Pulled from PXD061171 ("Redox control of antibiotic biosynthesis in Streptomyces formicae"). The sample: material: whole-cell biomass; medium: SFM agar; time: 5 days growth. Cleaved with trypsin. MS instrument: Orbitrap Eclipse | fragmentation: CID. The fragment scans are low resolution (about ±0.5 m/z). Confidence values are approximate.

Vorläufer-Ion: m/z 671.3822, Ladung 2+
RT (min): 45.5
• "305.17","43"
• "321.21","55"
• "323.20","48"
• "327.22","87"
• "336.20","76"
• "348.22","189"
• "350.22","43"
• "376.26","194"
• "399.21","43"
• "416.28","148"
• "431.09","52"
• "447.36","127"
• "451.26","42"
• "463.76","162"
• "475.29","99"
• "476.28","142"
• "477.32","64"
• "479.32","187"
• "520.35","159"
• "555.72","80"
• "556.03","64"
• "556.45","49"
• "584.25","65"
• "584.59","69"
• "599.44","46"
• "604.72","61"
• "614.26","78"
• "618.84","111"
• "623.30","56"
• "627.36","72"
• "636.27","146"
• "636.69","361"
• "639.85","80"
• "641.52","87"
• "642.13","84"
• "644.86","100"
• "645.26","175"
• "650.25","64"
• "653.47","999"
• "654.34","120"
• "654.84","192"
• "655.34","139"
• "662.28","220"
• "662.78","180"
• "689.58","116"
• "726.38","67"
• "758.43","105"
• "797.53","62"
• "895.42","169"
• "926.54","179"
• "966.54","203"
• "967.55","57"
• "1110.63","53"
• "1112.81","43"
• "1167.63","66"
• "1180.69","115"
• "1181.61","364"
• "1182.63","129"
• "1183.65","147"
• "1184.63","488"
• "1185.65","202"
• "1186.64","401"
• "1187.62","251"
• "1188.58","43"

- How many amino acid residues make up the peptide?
  11 residues in total.

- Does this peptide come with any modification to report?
  Yep: a TMTpro tag on the N-terminus.

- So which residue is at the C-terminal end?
  Residue: arginine (R).

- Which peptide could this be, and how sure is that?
  (tmtpro)-AAHAAAELAGR
Confidence: almost certain, 99%
Close rivals: none

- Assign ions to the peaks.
  662.28 (precursor-H2O++); 966.54 (y10+); 376.26 (b1+); 348.22 (a1+); 926.54 (b7+); 895.42 (y9+); 463.76 (b7++); 520.35 (b8++); 416.28 (y4+); 655.34 (b4+); 447.36 (b2+); 758.43 (y8+); 627.36 (a4+); 726.38 (b5+); 1167.63 (b10+); 797.53 (b6+); 967.55 (y10+ isotope); 1110.63 (b9+); 556.45 (a3+)

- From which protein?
  Alcohol dehydrogenase, zinc-binding (KY5_3506c, A0A291QAP5), residues 290 to 300.